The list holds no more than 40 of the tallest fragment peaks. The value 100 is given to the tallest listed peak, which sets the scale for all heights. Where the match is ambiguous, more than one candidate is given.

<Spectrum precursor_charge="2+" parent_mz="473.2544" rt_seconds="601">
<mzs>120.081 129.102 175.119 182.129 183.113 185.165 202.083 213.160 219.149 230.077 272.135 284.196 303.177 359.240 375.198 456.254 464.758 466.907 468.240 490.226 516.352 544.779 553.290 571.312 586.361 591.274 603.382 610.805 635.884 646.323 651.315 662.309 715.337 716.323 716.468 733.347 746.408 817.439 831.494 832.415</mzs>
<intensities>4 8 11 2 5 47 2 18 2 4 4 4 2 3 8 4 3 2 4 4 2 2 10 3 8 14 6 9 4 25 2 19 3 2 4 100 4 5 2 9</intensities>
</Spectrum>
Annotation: y7 (733.347); a2 (185.165); y6 (662.309); b2 (213.160); y5 (591.274); y1 (175.119); y8 (832.415); y3 (375.198); b3 (284.196); y4 (490.226); y7-H2O (715.337); b6 (571.312); y7-NH3 (716.323)
Candidates, best first:
* LVAATDAER - very strong
Modifications: none
Formula: C39H68N12O15
Mass error: +1.6 ppm
Bonds covered: 7 of 8
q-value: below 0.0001
Protein match: Uncharacterized protein (Amuc_1473, B2UL22)
Protein's organism: Akkermansia muciniphila
Measured neutral mass: 944.494 Da
Order not fixed by the main ion series: A7-E8
Likely co-fragmented peptide: NDLSGAIKK (2+), giving b2 (230.077); y5 (516.352); y6 (603.382); y7 (716.468); y8 (831.494)

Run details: Material from Akkermansia muciniphila ATCC BAA-835 was analysed. Sample conditions: strain: MucT (ATCC BAA-835); material: cells; medium: basal medium; treatment: vehicle control; time: 12 h. Peptides were produced with trypsin as the protease. Instrument: Orbitrap Exploris 480, HCD.